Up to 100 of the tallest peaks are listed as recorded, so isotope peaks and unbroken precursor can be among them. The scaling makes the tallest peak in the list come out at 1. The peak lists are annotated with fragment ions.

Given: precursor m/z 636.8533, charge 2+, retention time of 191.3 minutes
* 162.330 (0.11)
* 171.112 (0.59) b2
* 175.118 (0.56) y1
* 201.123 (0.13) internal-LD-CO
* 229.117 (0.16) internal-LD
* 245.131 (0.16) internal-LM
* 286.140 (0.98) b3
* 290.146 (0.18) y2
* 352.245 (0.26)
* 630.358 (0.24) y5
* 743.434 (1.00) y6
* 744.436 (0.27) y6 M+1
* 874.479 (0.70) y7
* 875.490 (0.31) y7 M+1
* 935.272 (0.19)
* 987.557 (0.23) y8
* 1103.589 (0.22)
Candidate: GLDLMLQVLDR
Estimated probability: 0.99
Modifications: none; Formula: C55H97N15O17S; Matched intensity: 87%; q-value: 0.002; Measured neutral mass: 1271.692 Da

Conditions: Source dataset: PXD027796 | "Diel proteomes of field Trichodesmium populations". Conditions of this sample: organism: Trichodesmium; material: colonies of mixed morphology; setting: open ocean surface, subtropical Atlantic; extract: SDS protein extract, tryptic digest. Proteins were digested with trypsin. Run on Q Exactive HF.